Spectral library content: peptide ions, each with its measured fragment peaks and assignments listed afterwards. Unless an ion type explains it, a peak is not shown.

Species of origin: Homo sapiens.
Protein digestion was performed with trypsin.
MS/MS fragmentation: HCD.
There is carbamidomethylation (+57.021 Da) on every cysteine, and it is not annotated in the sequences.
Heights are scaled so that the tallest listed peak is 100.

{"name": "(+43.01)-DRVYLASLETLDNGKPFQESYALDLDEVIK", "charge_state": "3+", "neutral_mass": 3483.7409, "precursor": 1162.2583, "ions": [[129.102, 93, "y1-H2O"], [130.086, 19, "y1-NH3"], [136.075, 18, "Y immonium"], [147.112, 42, "y1"], [186.123, 35, "int GK"], [217.133, 13, "int PF-CO"], [229.117, 20, "int LD"], [245.076, 14, "int DE"], [245.128, 14, "int PF"], [260.196, 53, "y2"], [315.141, 13, "b2"], [344.144, 16, "int DLD"], [359.264, 16, "y3"], [373.186, 29, "int PFQ"], [397.183, 17, "b3-NH3"], [414.209, 14, "b3"], [457.227, 16, "int LDLD"], [488.306, 30, "y4"], [502.227, 30, "int PFQE"], [577.270, 24, "b4"], [603.331, 16, "y5"], [690.354, 33, "b5"], [716.416, 38, "y6"], [761.391, 52, "b6"], [831.447, 25, "y7"], [848.423, 28, "b7"], [883.943, 13, "y15 2+"], [908.464, 15, "b16 2+"], [944.531, 19, "y8"], [961.508, 38, "b8"], [1015.562, 27, "y9"], [1090.548, 55, "b9"], [1178.628, 13, "y10"], [1191.596, 32, "b10"], [1265.659, 31, "y11"], [1276.685, 14, "a11"], [1304.678, 31, "b11"], [1376.679, 19, "y12-H2O"], [1385.165, 18, "b24 2+"], [1394.701, 27, "y12"], [1419.708, 55, "b12"], [1533.748, 27, "b13"], [1573.739, 14, "b14-NH3"], [1590.770, 39, "b14"], [1701.836, 17, "b15-NH3"], [1702.836, 20, "b15-NH3 isotope"], [1718.866, 39, "b15"], [1766.879, 100, "y15"]]}
Confidence: almost certain, 99%

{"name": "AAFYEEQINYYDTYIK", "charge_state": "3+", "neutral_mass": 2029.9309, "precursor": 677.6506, "ions": [[101.072, 14, "Q immonium"], [102.056, 7, "E immonium"], [115.087, 25, "a2"], [120.081, 93, "F immonium"], [129.103, 10, "y1-H2O"], [130.087, 11, "y1-NH3"], [136.076, 100, "Y immonium"], [143.082, 18, "b2"], [147.113, 21, "y1"], [228.135, 7, "int IN"], [240.098, 8, "int EQ-H2O"], [258.109, 11, "int EQ"], [260.197, 16, "y2"], [265.119, 15, "int TY"], [283.145, 21, "int FY-CO"], [290.150, 25, "b3"], [293.113, 19, "int YE"], [311.139, 11, "int FY"], [362.135, 9, "int YDT-H2O"], [369.141, 12, "int EEQ-H2O"], [380.146, 15, "int YDT"], [387.151, 11, "int EEQ"], [422.156, 11, "int YEE"], [423.260, 13, "y3"], [425.219, 9, "a4"], [440.183, 12, "int FYE"], [453.213, 8, "b4"], [524.309, 24, "y4"], [543.210, 8, "int YYDT"], [550.215, 10, "int YEEQ"], [582.257, 12, "b5"], [639.335, 41, "y5"], [711.299, 11, "b6"], [802.399, 57, "y6"], [839.358, 16, "b7"], [965.463, 39, "y7"], [1062.481, 16, "y8-NH3"], [1079.506, 46, "y8"], [1175.565, 6, "y9-NH3"], [1192.593, 10, "y9"]]}
Confidence: almost certain, 99%